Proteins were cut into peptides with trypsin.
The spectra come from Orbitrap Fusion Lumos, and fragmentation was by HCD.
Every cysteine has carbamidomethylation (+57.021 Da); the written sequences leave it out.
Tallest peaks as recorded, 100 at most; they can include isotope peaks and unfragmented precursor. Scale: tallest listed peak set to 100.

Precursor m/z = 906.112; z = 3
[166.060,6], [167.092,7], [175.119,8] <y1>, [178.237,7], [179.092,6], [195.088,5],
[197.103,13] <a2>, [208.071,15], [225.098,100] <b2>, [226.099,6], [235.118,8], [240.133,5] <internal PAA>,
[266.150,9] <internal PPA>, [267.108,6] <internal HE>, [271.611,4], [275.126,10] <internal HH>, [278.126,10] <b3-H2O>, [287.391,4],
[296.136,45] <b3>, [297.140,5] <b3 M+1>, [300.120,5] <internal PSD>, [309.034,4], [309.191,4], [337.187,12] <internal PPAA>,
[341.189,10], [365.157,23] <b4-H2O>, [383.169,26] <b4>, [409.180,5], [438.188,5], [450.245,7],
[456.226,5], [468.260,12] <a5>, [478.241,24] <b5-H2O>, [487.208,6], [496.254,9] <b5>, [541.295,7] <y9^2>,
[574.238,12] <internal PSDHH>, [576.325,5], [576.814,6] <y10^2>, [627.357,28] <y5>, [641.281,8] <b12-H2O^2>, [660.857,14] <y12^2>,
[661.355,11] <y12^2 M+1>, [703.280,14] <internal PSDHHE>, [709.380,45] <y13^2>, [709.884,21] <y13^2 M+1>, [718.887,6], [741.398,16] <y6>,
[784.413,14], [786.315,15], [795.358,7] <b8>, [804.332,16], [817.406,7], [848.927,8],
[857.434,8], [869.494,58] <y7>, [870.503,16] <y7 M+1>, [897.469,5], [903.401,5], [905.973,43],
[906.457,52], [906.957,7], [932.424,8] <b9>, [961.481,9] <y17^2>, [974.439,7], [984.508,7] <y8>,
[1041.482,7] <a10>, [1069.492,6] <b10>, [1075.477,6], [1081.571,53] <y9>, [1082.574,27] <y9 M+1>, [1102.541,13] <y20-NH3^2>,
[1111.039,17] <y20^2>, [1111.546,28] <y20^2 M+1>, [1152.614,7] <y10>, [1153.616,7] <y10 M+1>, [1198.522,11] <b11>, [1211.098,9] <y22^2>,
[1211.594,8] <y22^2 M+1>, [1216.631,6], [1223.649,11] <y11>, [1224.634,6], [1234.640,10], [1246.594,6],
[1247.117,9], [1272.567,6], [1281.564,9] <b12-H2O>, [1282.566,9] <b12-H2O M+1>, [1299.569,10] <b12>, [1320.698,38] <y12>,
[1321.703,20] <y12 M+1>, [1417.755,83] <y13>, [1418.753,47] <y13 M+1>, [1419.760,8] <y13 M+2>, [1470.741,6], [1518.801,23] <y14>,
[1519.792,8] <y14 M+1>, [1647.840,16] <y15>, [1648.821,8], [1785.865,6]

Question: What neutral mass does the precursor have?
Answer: M = (m/z − 1.00728) × 3 = 2715.314 Da.

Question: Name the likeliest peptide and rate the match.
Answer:
* SHASLPSDHHETPPAAPDKNPQNIR [confident]